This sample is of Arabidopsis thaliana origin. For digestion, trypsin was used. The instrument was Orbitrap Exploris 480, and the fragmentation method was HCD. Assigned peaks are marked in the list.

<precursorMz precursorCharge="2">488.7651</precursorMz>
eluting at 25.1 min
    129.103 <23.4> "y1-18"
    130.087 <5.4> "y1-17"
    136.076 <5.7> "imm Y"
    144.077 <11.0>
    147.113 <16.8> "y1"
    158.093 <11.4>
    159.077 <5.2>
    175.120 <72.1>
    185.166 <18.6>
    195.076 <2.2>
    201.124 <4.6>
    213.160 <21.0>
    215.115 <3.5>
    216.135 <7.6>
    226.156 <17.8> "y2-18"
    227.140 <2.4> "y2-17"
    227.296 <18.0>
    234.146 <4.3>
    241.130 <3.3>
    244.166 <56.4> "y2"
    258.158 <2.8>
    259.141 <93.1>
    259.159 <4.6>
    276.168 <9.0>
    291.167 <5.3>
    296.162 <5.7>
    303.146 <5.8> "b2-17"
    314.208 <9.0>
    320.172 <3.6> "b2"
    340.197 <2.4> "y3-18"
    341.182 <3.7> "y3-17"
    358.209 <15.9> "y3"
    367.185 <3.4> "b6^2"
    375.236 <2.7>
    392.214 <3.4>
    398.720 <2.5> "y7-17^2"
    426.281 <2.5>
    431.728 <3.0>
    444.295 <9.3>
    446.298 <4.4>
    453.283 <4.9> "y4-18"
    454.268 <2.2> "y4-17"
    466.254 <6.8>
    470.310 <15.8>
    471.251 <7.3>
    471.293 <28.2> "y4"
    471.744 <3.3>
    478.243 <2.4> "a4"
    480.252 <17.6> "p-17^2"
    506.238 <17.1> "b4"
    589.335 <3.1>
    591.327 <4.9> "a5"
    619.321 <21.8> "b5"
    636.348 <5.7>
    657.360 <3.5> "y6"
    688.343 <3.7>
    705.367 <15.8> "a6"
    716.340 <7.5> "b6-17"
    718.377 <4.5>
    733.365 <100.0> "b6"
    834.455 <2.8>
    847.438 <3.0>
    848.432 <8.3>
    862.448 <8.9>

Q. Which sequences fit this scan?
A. YRGELNPK
Reliability: 0.99